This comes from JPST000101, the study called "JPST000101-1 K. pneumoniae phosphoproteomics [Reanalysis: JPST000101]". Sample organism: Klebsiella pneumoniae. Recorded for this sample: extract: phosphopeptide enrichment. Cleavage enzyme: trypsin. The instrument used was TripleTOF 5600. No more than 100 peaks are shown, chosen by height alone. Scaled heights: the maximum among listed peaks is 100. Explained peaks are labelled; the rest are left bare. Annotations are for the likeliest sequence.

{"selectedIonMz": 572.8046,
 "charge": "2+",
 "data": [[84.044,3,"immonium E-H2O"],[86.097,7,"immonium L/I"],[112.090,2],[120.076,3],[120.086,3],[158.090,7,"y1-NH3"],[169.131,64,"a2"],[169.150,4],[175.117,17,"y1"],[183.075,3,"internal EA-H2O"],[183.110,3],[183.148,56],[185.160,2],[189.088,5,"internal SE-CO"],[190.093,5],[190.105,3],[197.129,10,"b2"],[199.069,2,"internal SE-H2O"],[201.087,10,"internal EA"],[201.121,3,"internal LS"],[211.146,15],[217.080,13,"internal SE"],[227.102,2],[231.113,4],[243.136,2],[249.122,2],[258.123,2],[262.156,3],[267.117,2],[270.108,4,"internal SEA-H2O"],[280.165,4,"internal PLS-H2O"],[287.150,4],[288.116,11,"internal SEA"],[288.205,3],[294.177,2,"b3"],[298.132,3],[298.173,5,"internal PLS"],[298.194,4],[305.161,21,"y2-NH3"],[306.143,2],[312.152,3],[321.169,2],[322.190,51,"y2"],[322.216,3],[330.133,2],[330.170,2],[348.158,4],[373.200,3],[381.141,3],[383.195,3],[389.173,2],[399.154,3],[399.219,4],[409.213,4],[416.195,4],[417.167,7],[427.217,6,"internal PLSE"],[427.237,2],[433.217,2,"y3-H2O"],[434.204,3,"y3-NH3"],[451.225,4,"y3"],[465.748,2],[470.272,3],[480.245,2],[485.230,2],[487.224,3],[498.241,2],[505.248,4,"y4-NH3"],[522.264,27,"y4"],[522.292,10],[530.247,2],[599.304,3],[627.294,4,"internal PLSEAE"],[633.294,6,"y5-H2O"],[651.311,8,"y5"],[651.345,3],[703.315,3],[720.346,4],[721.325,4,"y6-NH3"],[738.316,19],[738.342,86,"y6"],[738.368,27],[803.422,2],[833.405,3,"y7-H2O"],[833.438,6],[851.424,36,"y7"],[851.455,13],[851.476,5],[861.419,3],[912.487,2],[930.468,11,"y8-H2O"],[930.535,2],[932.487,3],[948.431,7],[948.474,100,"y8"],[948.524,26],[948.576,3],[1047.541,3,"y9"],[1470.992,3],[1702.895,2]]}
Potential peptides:
- PVPLSEAEFR (confident)
Modifications: none
Chemical formula: C52H81N13O16
Monoisotopic mass: 1143.5924 Da
Order not shown by the fragments: none